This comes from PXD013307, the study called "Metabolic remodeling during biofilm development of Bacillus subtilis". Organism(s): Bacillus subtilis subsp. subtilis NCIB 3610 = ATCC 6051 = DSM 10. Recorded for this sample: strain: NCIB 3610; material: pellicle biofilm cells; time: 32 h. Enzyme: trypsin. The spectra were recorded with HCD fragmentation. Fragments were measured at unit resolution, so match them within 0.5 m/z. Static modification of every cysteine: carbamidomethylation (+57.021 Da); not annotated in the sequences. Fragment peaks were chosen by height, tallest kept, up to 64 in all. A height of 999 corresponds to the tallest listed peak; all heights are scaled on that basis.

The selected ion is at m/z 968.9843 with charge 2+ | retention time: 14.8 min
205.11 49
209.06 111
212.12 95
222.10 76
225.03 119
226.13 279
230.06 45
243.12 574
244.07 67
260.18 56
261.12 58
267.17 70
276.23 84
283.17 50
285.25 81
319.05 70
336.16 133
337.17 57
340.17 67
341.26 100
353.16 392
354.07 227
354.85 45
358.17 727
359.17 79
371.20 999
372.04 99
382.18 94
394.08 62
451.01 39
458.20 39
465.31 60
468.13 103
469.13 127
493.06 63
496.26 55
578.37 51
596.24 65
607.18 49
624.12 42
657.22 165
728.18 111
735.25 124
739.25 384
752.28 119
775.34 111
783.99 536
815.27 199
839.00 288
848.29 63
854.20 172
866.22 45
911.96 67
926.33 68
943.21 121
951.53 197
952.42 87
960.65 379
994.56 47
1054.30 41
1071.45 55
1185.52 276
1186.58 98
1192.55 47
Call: NKQPQGVNQQSAGNQPNK (99%)
Mass error: +1.5 ppm
Bond coverage: 13 of 17
Neutral mass: 1935.954 Da
Fragment assignments:
205.11 49 unknown
209.06 111 unknown
212.12 95 unknown
222.10 76 unknown
225.03 119 b2-H2O
226.13 279 b2-NH3
230.06 45 unknown
243.12 574 b2
244.07 67 unknown
260.18 56 unknown
261.12 58 y2
267.17 70 unknown
276.23 84 unknown
283.17 50 unknown
285.25 81 unknown
319.05 70 unknown
336.16 133 unknown
337.17 57 unknown
340.17 67 y3-H2O
341.26 100 unknown
353.16 392 b3-H2O
354.07 227 unknown
354.85 45 unknown
358.17 727 y3
359.17 79 y3+i
371.20 999 b3
372.04 99 b3+i
382.18 94 unknown
394.08 62 unknown
451.01 39 b4-NH3
458.20 39 unknown
465.31 60 unknown
468.13 103 b4
469.13 127 y4-NH3
493.06 63 unknown
496.26 55 unknown
578.37 51 b5-H2O
596.24 65 b5
607.18 49 unknown
624.12 42 unknown
657.22 165 y6
728.18 111 y7
735.25 124 b7-NH3 or y14^2
739.25 384 unknown
752.28 119 b7
775.34 111 unknown
783.99 536 y15^2
815.27 199 y8
839.00 288 b16^2 or y16-H2O^2
848.29 63 b8-H2O
854.20 172 unknown
866.22 45 b8
911.96 67 y17^2
926.33 68 y9-NH3
943.21 121 y9
951.53 197 unknown
952.42 87 unknown
960.65 379 unknown
994.56 47 b9
1054.30 41 y10-NH3
1071.45 55 y10
1185.52 276 y11
1186.58 98 y11+i
1192.55 47 b11-NH3